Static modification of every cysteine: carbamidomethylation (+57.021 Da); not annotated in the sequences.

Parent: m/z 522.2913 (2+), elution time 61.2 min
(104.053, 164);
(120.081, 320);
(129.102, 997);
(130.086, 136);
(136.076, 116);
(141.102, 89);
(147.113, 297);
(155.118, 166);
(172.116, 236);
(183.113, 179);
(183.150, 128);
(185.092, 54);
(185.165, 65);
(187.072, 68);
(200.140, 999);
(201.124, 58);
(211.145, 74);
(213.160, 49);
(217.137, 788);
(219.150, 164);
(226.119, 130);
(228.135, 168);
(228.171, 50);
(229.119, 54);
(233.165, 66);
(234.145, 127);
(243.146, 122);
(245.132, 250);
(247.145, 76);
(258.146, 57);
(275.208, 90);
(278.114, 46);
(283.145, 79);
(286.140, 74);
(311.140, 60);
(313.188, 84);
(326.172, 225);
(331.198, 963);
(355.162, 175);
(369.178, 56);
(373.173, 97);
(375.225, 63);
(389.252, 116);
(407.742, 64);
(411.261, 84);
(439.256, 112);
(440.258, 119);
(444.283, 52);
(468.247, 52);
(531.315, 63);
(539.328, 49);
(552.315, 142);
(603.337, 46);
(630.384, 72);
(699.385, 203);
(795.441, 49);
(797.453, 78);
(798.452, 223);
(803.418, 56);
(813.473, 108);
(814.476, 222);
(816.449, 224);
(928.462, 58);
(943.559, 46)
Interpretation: NIGEVSIPSK
Assignment confidence: near certain
Modifications: none
Calculated monoisotopic mass: 1042.5659 Da
Matched intensity: 41%
Bonds covered: 7 of 9
Protein match: MORN repeat protein (HMPREF0397_0588, D5RBK3)
Residues: 200-209
Observed mass: 1042.568 Da
Matched peaks:
| m/z | ion |
|---|---|
| 200.140 | a2 |
| 129.102 | y1-H2O |
| 331.198 | y3 |
| 147.113 | y1 |
| 816.449 | y8 |
| 228.135 | b2 |
| 130.086 | y1-NH3 |
| 234.145 | y2 |
| 373.173 | internal GEVS |
| 313.188 | y3-H2O |
| 286.140 | internal GEV |
| 630.384 | y6 |
| 531.315 | y5 |
| 444.283 | y4 |

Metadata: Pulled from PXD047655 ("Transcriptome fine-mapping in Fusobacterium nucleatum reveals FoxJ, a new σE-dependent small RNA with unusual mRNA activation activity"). This one is from Fusobacterium nucleatum subsp. nucleatum ATCC 23726. Sample conditions: strain: ATCC 23726; material: cells; genome: NZ_CP028109.1. Protease: trypsin. Acquired on Orbitrap Fusion with HCD.